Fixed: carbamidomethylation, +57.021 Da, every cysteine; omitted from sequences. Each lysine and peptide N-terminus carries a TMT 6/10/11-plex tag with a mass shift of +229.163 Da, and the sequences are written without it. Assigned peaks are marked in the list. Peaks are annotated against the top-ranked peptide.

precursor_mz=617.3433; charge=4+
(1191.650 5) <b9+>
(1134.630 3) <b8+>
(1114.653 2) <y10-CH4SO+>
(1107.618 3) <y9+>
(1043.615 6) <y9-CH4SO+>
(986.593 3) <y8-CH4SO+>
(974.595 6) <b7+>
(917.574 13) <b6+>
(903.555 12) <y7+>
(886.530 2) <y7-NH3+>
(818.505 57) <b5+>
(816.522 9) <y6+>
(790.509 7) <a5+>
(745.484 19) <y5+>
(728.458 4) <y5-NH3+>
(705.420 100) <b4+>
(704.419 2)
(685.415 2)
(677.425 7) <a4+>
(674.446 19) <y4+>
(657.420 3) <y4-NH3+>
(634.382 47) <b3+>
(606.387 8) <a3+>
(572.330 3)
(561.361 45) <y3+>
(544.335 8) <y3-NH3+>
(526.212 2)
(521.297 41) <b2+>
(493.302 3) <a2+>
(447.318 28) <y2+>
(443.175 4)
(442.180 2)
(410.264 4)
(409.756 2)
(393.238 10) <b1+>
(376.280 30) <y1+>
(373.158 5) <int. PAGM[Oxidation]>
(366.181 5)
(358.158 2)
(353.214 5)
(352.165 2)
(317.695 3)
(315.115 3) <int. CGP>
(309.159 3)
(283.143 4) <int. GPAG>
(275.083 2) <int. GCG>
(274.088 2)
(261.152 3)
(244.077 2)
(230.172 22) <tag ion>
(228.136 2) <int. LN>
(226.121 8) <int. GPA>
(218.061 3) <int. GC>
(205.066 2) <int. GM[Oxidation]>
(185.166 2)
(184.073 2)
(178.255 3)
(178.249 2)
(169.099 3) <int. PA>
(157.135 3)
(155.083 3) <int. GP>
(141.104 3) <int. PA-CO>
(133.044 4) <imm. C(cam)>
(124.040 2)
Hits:
1) YQLAIVGCGPAGM[Oxidation]SAALNAK	firm, 99%
Elemental formula: C102[13C]8H182N26[15N]2O31S2
Calculated monoisotopic mass: 2465.3176 Da
Intensity explained: 90%
Bonds covered: 17 of 19
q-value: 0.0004
Protein: Thioredoxin-disulfide reductase (Dhaf_2475, B8FU89)
Organism: Desulfitobacterium hafniense
Observed mass: 2465.344 Da

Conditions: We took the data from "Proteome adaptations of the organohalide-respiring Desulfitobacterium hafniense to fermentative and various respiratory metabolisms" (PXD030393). Biological source: Desulfitobacterium hafniense DCB-2. Sample details: strain: DCB-2; material: cells; extract: OFF-Gel peptide fraction; fraction: 12. The protease used was trypsin. Acquisition details: instrument Orbitrap Fusion Lumos, fragmentation HCD.